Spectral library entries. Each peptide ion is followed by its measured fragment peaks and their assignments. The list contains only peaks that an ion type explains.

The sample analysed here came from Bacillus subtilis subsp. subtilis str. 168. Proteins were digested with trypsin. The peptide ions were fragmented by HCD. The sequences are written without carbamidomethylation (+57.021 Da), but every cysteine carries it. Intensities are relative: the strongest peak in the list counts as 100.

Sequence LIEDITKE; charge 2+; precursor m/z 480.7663
	199.180  100 <a2>
	734.350  34 <y6>
	276.154  32 <y2>
	377.202  27 <y3>
	102.055  25 <immonium E>
	130.050  20 <y1-H2O>
	358.160  18 <internal IED>
	227.174  17 <b2>
	716.342  13 <y6-H2O>
	605.310  11 <y5>
	459.206  11 <internal EDIT>
	490.288  10 <y4>
	847.438  7 <y7>
	148.060  6 <y1>
	259.128  6 <y2-NH3>
	340.149  5 <internal IED-H2O>
How sure: almost certain

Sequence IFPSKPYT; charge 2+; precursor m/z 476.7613
	120.080  100 <immonium F>
	233.164  54 <a2>
	380.180  37 <y3>
	692.359  29 <y6>
	313.186  25 <internal PSK>
	261.123  20 <internal PY>
	216.133  20 <internal SK>
	233.128  19 <internal PY-CO>
	346.683  17 <y6++>
	136.075  17 <immonium Y>
	595.307  13 <y5>
	102.055  11 <y1-H2O>
	185.091  10 <internal PS>
	362.169  9 <y3-H2O>
	508.275  9 <y4>
	120.066  7 <y1>
	157.097  7 <internal PS-CO>
	283.127  6 <y2>
	261.158  6 <b2>
	226.154  4 <internal KP>
	573.304  4 <internal PSKPY>
	265.118  4 <y2-H2O>
How sure: almost certain